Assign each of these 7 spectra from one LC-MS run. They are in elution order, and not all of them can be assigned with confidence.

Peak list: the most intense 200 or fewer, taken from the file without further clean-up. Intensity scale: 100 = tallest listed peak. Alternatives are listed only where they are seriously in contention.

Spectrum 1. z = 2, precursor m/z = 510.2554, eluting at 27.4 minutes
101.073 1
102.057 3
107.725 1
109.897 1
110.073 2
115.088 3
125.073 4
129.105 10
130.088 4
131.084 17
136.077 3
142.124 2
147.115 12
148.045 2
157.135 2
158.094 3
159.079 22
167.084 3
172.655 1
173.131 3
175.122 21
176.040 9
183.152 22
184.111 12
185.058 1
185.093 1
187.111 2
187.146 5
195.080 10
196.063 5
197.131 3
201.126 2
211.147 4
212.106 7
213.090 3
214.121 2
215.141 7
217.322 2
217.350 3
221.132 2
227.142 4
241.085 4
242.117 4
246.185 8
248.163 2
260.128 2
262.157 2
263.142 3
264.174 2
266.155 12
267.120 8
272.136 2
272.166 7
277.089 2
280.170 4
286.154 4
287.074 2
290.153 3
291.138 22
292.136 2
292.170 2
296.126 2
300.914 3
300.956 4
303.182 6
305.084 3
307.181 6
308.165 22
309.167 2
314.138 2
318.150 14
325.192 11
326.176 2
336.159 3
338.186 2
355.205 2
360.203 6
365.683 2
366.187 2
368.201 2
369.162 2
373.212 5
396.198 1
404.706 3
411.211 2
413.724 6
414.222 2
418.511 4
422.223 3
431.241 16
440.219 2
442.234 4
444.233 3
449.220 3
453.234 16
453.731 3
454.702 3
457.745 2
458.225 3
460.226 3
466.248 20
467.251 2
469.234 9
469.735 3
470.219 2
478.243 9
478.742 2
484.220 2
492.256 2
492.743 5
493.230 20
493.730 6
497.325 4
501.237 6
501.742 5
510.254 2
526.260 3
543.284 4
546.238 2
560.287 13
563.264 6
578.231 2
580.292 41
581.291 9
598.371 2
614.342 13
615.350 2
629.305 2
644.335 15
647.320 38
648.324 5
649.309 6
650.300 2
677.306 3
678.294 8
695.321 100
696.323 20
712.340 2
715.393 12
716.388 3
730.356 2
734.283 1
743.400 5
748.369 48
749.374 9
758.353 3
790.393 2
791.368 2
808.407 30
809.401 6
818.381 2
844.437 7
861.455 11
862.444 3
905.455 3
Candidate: NPIN(+0.98)NYQR [0.99]
PTMs: deamidation on N4
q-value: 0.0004
Peak labels:
101.07 → imm. Q
136.08 → imm. Y
158.09 → y1-NH3
175.12 → y1
184.11 → a2
195.08 → b2-NH3
212.11 → b2
286.15 → y2-NH3
303.18 → y2
307.18 → b3-H2O
308.17 → b3-NH3
309.17 → b3-NH3 iso1
325.19 → b3
326.18 → internal PIN(+0.98)
396.20 → y6-NH3^2
404.71 → y6^2
440.22 → b4
449.22 → y3-NH3
453.23 → y7^2
453.73 → y7^2 iso1
466.25 → y3
467.25 → y3 iso1
510.25 → prec^2
563.26 → y4-NH3
580.29 → y4
581.29 → y4 iso1
678.29 → y5-NH3
695.32 → y5
696.32 → y5 iso1
808.41 → y6
905.46 → y7

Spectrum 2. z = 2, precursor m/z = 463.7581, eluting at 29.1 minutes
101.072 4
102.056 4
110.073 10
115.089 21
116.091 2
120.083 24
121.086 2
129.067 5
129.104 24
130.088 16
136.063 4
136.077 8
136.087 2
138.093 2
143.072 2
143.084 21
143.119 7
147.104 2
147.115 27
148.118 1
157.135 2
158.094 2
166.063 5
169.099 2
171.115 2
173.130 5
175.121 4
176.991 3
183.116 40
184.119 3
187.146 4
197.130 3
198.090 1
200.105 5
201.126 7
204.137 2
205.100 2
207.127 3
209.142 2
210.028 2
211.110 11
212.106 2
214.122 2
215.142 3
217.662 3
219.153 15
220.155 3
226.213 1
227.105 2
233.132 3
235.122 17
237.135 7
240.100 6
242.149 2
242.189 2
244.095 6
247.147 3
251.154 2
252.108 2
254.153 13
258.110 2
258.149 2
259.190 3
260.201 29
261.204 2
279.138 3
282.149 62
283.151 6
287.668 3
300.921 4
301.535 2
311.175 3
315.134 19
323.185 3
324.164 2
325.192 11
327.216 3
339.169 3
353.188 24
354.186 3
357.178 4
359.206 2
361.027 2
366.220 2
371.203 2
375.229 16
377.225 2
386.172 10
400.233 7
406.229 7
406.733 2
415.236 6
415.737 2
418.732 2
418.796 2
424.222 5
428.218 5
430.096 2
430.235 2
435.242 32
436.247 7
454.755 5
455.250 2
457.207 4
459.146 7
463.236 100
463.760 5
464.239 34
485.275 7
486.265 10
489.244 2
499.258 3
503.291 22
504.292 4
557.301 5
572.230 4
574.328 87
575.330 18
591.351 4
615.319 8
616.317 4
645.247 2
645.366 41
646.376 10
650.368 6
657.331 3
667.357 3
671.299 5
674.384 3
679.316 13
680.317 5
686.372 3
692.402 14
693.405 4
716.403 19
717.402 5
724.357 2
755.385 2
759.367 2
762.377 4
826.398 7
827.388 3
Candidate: (-18.01)-EVAAAQDIK [0.75] or none of these [0.25]
Peak labels:
101.07 → imm. Q
102.06 → imm. E
115.09 → internal AA-CO
116.09 → internal AA-CO iso1
129.10 → y1-H2O
130.09 → y1-NH3
143.08 → internal AA
143.12 → internal VA-CO
147.12 → y1
148.12 → y1 iso1
171.12 → internal VA
183.12 → a2
184.12 → a2 iso1
200.11 → internal AQ
211.11 → b2
214.12 → internal AAA
242.19 → y2-H2O
244.10 → internal QD
254.15 → a3
260.20 → y2
261.20 → y2 iso1
282.15 → b3
283.15 → b3 iso1
287.67 → y5^2
315.13 → internal AQD
323.19 → y6^2
325.19 → a4
353.19 → b4
375.23 → y3
386.17 → internal AAQD
424.22 → b5
428.22 → internal AQDI
454.76 → prec-H2O^2
463.76 → prec^2
485.28 → y4-H2O
486.27 → y4-NH3
503.29 → y4
504.29 → y4 iso1
557.30 → y5-NH3
574.33 → y5
575.33 → y5 iso1
645.37 → y6
716.40 → y7
717.40 → y7 iso1

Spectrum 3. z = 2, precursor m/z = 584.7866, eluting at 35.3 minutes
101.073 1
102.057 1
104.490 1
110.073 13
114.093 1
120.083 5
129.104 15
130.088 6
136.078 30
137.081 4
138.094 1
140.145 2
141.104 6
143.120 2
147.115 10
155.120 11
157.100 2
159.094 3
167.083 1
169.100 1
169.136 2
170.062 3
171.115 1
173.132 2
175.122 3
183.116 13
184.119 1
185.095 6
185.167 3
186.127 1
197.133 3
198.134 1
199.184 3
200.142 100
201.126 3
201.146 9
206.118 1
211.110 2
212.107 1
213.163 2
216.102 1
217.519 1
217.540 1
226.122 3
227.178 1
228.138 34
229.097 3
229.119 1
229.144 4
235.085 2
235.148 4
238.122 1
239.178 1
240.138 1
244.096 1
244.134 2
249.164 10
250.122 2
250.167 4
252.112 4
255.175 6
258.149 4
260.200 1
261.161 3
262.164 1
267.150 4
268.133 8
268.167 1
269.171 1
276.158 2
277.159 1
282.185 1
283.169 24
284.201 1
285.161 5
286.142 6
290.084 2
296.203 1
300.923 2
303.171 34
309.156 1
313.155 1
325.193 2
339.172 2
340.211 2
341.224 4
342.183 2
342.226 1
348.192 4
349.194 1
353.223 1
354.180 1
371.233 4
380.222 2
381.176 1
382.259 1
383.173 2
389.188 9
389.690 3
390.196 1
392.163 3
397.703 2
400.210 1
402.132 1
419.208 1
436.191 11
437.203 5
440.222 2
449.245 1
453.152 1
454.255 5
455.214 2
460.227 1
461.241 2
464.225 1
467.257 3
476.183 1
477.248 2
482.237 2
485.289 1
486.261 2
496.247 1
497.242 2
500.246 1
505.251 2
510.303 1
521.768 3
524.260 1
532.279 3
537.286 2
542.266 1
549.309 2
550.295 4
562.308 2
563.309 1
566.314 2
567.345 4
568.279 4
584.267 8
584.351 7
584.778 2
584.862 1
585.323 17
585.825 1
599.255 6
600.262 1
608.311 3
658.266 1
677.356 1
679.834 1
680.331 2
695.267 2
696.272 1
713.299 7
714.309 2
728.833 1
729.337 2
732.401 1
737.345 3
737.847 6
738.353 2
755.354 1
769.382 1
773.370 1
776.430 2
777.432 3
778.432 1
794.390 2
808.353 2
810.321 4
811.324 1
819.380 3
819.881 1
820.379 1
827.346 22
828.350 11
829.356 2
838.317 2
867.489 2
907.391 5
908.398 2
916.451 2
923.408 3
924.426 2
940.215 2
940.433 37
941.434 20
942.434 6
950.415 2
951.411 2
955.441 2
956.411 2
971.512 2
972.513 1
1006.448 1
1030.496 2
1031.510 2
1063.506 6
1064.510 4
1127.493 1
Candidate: NIINNYC(+57.02)EK with an M+1 precursor [0.99]
PTMs: carbamidomethylation on C7
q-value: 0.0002
Peak labels:
102.06 → imm. E
129.10 → y1-H2O
130.09 → y1-NH3
136.08 → imm. Y
137.08 → imm. Y iso1
147.12 → y1
199.18 → internal II-CO
200.14 → a2
201.15 → a2 iso1
211.11 → b2-NH3
227.18 → internal II
228.14 → b2
229.10 → internal NN
229.14 → b2 iso1
258.15 → y2-H2O
276.16 → y2
290.08 → internal C(+57.02)E
341.22 → b3
342.18 → internal INN
342.23 → b3 iso1
392.16 → internal NNY
436.19 → y3
453.15 → internal YC(+57.02)E
505.25 → internal INNY
599.26 → y4
600.26 → y4 iso1
713.30 → y5
810.32 → y6-NH3
811.32 → y6-NH3 iso1
827.35 → y6
828.35 → y6 iso1
829.36 → y6 iso2
923.41 → y7-NH3
940.43 → y7
941.43 → y7 iso1
942.43 → y7 iso2

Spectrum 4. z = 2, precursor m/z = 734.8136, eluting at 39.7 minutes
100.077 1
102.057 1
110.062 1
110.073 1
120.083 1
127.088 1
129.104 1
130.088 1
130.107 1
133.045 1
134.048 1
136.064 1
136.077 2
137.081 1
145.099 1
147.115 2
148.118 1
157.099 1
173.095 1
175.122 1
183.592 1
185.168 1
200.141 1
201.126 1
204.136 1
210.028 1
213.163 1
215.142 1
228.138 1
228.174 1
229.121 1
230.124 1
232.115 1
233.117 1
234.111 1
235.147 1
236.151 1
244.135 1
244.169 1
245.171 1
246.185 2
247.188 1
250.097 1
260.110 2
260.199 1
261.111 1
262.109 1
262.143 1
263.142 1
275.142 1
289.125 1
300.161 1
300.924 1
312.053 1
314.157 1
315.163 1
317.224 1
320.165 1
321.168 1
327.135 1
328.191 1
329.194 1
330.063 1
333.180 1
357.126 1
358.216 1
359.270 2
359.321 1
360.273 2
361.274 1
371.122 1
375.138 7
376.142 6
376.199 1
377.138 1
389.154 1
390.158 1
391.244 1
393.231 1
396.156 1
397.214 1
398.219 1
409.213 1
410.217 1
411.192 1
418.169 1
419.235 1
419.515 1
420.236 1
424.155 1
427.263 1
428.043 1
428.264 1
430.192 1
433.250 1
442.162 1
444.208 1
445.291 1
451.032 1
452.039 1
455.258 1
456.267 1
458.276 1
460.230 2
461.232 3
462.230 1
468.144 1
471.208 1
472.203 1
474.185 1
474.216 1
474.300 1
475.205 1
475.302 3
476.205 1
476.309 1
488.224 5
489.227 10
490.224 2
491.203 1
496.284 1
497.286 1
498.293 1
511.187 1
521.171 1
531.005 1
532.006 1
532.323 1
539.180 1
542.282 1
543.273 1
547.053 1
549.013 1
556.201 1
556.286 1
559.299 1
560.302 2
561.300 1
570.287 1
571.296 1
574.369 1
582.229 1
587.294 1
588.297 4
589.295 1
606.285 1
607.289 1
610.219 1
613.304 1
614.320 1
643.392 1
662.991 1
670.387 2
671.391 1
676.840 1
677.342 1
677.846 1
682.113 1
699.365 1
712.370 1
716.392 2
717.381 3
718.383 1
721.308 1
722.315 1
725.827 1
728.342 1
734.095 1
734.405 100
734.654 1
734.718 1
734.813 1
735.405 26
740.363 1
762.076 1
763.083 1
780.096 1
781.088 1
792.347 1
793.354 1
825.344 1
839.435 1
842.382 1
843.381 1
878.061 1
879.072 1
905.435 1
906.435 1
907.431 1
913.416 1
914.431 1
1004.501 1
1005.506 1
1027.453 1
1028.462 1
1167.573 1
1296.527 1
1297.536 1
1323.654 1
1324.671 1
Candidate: ATD(-18.01)GDNANDGFFDK [0.20] or ATDGD(-18.01)NANDGFFDK [0.20] or none of these [0.60]
Peak labels (best match):
120.08 → imm. F
129.10 → y1-H2O
130.09 → y1-NH3
130.11 → y1-H2O iso1
145.10 → a2
147.12 → y1
148.12 → y1 iso1
173.10 → b2
244.14 → y2-H2O
262.14 → y2
327.14 → b4
409.21 → y3
410.22 → y3 iso1
424.16 → b5-H2O
442.16 → b5
539.18 → b6-NH3
556.20 → b6
556.29 → y4
610.22 → b7-NH3
613.30 → y5
728.34 → y6
734.81 → prec^2
825.34 → y7-NH3
842.38 → y7
843.38 → y7 iso1
913.42 → y8
1027.45 → y9
1028.46 → y9 iso1
1296.53 → y12
1297.54 → y12 iso1

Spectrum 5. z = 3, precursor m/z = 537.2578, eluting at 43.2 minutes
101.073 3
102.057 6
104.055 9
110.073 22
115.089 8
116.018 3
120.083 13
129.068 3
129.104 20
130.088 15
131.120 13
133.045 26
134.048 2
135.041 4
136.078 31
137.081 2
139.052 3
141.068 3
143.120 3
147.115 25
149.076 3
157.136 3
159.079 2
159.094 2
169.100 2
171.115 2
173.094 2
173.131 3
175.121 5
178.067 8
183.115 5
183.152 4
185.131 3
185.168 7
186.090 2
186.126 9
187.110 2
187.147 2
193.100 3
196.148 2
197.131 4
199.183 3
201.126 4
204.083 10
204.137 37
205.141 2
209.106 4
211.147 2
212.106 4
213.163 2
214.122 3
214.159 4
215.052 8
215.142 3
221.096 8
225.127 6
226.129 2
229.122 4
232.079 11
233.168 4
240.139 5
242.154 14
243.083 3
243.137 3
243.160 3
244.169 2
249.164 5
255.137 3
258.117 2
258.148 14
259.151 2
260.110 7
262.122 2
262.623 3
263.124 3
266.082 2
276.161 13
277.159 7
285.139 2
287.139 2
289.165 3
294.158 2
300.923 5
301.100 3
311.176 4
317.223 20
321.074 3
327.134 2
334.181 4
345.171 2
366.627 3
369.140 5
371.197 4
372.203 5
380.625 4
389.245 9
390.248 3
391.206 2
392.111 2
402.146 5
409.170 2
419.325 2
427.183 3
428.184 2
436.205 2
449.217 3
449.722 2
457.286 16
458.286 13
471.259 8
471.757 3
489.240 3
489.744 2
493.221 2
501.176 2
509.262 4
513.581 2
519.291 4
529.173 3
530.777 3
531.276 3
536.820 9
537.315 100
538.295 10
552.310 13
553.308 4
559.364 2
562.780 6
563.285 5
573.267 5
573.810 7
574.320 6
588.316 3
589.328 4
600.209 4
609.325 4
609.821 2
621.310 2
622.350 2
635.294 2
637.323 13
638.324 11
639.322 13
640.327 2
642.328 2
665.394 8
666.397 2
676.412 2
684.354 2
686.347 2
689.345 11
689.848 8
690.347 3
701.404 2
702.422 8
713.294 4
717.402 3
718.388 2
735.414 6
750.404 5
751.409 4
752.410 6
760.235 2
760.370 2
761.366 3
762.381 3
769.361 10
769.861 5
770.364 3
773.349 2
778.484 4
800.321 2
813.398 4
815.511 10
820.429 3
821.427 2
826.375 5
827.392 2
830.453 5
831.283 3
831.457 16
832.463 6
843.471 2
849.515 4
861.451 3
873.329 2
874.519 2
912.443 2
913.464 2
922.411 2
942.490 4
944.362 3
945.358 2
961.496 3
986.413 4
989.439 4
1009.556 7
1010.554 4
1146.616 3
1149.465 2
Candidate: AC(+57.02)C(+57.02)AHC(+57.02)ALIYLEK with an M+1 precursor [0.99]
PTMs: carbamidomethylation on C2, carbamidomethylation on C3 and carbamidomethylation on C6
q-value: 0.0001
Peak labels:
102.06 → imm. E
110.07 → imm. H
129.10 → y1-H2O
130.09 → y1-NH3
133.05 → imm. C(cam)
134.05 → imm. C(cam) iso1
136.08 → imm. Y
137.08 → imm. Y iso1
147.12 → y1
204.08 → a2
232.08 → b2
258.15 → y2-H2O
259.15 → y2-H2O iso1
276.16 → y2
369.14 → internal C(+57.02)AH
380.63 → b6^2
389.25 → y3
390.25 → y3 iso1
392.11 → b3
519.29 → internal IYLE
529.17 → internal C(+57.02)C(+57.02)AH
552.31 → y4
573.81 → y9^2
600.21 → b5
609.33 → y10^2
609.82 → y10^2 iso1
665.39 → y5
666.40 → y5 iso1
689.35 → y11^2
689.85 → y11^2 iso1
690.35 → y11^2 iso2
760.24 → b6
769.36 → y12^2
769.86 → y12^2 iso1
770.36 → y12^2 iso2
778.48 → y6
831.28 → b7
849.52 → y7
944.36 → b8
945.36 → b8 iso1
1009.56 → y8
1010.55 → y8 iso1
1146.62 → y9

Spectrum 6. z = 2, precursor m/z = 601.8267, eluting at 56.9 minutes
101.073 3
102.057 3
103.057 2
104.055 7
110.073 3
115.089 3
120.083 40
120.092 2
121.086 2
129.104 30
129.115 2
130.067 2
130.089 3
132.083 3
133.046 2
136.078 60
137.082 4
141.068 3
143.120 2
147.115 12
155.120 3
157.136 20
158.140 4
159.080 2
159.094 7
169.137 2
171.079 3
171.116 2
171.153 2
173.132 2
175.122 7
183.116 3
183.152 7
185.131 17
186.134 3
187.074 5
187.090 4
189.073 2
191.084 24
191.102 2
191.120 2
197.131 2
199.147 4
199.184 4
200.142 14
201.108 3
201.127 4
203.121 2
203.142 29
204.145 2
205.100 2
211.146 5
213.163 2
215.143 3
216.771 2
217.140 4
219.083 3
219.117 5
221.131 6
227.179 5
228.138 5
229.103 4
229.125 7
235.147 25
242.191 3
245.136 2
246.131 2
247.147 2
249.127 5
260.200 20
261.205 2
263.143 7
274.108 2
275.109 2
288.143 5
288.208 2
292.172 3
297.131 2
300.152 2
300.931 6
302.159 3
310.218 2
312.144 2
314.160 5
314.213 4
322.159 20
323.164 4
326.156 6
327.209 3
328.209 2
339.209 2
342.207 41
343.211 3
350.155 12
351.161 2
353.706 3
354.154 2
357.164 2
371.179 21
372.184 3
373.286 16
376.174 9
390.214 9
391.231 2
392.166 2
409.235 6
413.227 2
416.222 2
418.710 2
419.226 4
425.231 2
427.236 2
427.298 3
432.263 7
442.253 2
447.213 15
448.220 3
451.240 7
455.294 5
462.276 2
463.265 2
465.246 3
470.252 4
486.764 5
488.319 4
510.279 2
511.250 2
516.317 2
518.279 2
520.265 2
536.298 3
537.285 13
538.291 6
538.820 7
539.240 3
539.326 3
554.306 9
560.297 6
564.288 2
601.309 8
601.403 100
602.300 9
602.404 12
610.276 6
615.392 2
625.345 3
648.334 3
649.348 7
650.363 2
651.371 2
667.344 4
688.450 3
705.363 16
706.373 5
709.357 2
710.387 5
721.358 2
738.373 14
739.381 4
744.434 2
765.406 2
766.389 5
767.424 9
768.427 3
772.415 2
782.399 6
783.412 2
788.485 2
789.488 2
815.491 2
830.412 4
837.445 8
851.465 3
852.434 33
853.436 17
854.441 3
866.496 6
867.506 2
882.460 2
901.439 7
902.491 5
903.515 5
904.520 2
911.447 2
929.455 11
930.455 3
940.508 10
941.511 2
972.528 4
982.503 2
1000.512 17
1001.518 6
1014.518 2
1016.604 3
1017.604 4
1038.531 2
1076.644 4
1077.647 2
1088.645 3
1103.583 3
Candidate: VYKYPMFALA [0.60] or none of these [0.40]
Peak labels:
104.06 → imm. M
120.08 → imm. F
121.09 → imm. F iso1
136.08 → imm. Y
137.08 → imm. Y iso1
185.13 → y2-H2O
186.13 → y2-H2O iso1
203.14 → y2
204.15 → y2 iso1
235.15 → a2
263.14 → b2
376.17 → internal PMF
447.21 → internal PMFA
448.22 → internal PMFA iso1
520.27 → internal KYPM
536.30 → b4-H2O
539.24 → internal YPMF
554.31 → b4
560.30 → internal PMFAL
649.35 → y6
782.40 → b6
940.51 → y8
941.51 → y8 iso1
982.50 → b8-H2O
1000.51 → b8
1001.52 → b8 iso1
1103.58 → y9

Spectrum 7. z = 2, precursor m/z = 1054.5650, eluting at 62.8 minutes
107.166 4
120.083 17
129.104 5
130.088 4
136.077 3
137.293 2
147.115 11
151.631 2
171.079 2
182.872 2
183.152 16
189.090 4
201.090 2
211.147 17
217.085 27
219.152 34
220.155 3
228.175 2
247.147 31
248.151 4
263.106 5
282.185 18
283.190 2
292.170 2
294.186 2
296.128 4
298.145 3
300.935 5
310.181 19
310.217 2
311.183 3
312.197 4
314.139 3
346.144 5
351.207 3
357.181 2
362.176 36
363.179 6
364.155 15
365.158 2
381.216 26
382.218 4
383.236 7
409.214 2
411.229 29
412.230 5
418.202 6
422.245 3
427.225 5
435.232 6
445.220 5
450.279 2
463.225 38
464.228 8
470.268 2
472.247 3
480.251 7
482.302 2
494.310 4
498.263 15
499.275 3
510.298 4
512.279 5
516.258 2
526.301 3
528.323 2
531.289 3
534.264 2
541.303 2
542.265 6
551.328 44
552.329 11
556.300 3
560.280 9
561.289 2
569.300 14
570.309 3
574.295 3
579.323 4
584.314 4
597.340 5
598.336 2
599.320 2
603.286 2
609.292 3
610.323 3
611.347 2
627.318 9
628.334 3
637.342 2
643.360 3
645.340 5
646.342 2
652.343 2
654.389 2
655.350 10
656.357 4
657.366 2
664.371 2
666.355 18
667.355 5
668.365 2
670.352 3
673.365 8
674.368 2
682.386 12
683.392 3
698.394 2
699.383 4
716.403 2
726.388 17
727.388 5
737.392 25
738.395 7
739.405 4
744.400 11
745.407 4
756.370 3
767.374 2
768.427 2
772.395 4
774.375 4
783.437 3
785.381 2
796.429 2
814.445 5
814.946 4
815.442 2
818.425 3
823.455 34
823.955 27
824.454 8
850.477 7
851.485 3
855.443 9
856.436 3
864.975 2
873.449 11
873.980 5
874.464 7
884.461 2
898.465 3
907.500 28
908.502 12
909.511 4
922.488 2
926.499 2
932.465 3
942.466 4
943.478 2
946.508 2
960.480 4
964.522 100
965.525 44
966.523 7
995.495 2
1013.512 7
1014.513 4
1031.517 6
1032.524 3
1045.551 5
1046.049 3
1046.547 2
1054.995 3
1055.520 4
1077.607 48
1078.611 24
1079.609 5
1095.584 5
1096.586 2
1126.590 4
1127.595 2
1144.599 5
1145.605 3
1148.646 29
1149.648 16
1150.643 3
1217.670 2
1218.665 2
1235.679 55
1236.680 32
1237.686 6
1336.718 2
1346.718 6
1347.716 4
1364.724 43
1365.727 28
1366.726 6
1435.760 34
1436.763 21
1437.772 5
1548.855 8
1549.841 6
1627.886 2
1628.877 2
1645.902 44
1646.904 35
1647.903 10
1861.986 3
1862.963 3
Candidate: VFDTPLAESAIGGLAN(+0.98)GLAYK [0.99]
PTMs: deamidation on N16
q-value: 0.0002
Source protein: Alpha-ketoacid dehydrogenase subunit beta (pdhB, A0A1D2LSI4)
Protein's organism: Brochothrix thermosphacta
Peak labels:
120.08 → imm. F
129.10 → y1-H2O
130.09 → y1-NH3
136.08 → imm. Y
147.12 → y1
183.15 → internal PL-CO
189.09 → internal DT-CO
201.09 → internal AE
211.15 → internal PL
217.09 → internal DT
219.15 → a2
220.16 → a2 iso1
247.15 → b2
248.15 → b2 iso1
263.11 → internal FD
282.19 → internal PLA
283.19 → internal PLA iso1
292.17 → y2-H2O
294.19 → internal TPL-H2O
296.13 → internal DTP-H2O
310.18 → y2
311.18 → y2 iso1
312.20 → internal TPL
314.14 → internal DTP
346.14 → internal FDT-H2O
357.18 → internal GLAN(+0.98)
362.18 → b3
363.18 → b3 iso1
364.16 → internal FDT
365.16 → internal FDT iso1
381.22 → y3
382.22 → y3 iso1
383.24 → internal TPLA
411.23 → internal PLAE
412.23 → internal PLAE iso1
427.23 → internal DTPL
435.23 → a4
463.23 → b4
464.23 → b4 iso1
498.26 → internal PLAES
542.27 → b5-H2O
551.33 → y5
552.33 → y5 iso1
560.28 → b5
561.29 → b5 iso1
569.30 → internal PLAESA
655.35 → b6-H2O
656.36 → b6-H2O iso1
657.37 → b6-H2O iso2
666.36 → y6
667.36 → y6 iso1
673.37 → b6
674.37 → b6 iso1
716.40 → a7
726.39 → b7-H2O
727.39 → b7-H2O iso1
737.39 → y7
738.40 → y7 iso1
739.41 → y7 iso2
744.40 → b7
745.41 → b7 iso1
814.45 → y17-H2O^2
814.95 → y17-H2O^2 iso1
815.44 → y17-H2O^2 iso2
823.46 → y17^2
823.96 → y17^2 iso1
824.45 → y17^2 iso2
850.48 → y8
851.49 → y8 iso1
855.44 → b8-H2O
864.98 → y18-H2O^2
873.45 → b8
873.98 → y18^2
907.50 → y9
908.50 → y9 iso1
909.51 → y9 iso2
922.49 → y19-H2O^2
942.47 → b9-H2O
943.48 → b9-H2O iso1
960.48 → b9
964.52 → y10
965.53 → y10 iso1
966.52 → y10 iso2
1013.51 → b10-H2O
1014.51 → b10-H2O iso1
1031.52 → b10
1032.52 → b10 iso1
1045.55 → prec-H2O^2
1046.05 → prec-H2O^2 iso1
1046.55 → prec-H2O^2 iso2
1077.61 → y11
1078.61 → y11 iso1
1079.61 → y11 iso2
1126.59 → b11-H2O
1127.60 → b11-H2O iso1
1144.60 → b11
1145.61 → b11 iso1
1148.65 → y12
1149.65 → y12 iso1
1150.64 → y12 iso2
1217.67 → y13-H2O
1218.67 → y13-H2O iso1
1235.68 → y13
1236.68 → y13 iso1
1237.69 → y13 iso2
1346.72 → y14-H2O
1347.72 → y14-H2O iso1
1364.72 → y14
1365.73 → y14 iso1
1366.73 → y14 iso2
1435.76 → y15
1436.76 → y15 iso1
1437.77 → y15 iso2
1548.86 → y16
1627.89 → y17-H2O
1628.88 → y17-H2O iso1
1645.90 → y17
1646.90 → y17 iso1
1647.90 → y17 iso2
1861.99 → y19

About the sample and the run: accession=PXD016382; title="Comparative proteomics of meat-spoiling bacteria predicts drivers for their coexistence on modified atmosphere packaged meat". Sample details: material: bacterial cells; medium: meat simulation medium; time: exponential growth phase. Peptides were produced with trypsin as the protease. Spectra were acquired by HCD fragmentation; the instrument was Q Exactive HF-X.